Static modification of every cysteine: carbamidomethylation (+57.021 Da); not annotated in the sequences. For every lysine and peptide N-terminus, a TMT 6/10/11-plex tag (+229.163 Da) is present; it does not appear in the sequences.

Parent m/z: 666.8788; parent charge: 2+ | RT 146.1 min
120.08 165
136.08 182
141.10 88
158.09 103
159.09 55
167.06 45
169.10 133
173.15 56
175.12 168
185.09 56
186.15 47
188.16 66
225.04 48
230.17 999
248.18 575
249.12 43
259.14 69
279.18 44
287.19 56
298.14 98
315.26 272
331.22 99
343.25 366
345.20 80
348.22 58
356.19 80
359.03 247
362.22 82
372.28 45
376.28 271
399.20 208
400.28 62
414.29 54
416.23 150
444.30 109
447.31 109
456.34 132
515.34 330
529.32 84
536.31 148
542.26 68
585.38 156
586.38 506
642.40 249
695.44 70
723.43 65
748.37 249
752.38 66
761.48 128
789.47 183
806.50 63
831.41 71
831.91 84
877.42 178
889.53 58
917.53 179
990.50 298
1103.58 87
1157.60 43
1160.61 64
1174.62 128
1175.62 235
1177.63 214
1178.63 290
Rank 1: ILEGFQPSGR
Match confidence: very strong, 99%
Elemental formula: C57[13C]4H98N15[15N]O17; Monoisotopic mass: 1331.7400 Da; Precursor error: +2.3 ppm; Share of listed intensity explained: 43%; Backbone bonds with an ion: 7 of 9; Source protein: Phosphatidylinositol-glycan-specific phospholipase D (GPLD1, P80108); Residues: 440-449; Organism: Homo sapiens; Measured neutral mass: 1331.743 Da
Marked peaks: 175.12 [y1]; 416.23 [y4]; 748.37 [y7]; 877.42 [y8]; 990.50 [y9]; 343.25 [b1]; 456.34 [b2]; 585.38 [b3]; 642.40 [b4]; 789.47 [b5]; 917.53 [b6]; 158.09 [y1-NH3]; 399.20 [y4-NH3]; 315.26 [a1]; 761.48 [a5]; 889.53 [a6]; 120.08 [imm(F)]; 230.17 [tag ion]

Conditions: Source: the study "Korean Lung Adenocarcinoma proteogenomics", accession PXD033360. The sample comes from Homo sapiens. Sample conditions: material: lung tissue; clinical group: never-smoker lung adenocarcinoma without EGFR or ALK alteration; extract: tryptic peptides, high-pH reversed-phase fraction, global proteome; fraction: 10. Protein digestion was performed with trypsin. MS/MS on Q Exactive, fragmentation by HCD.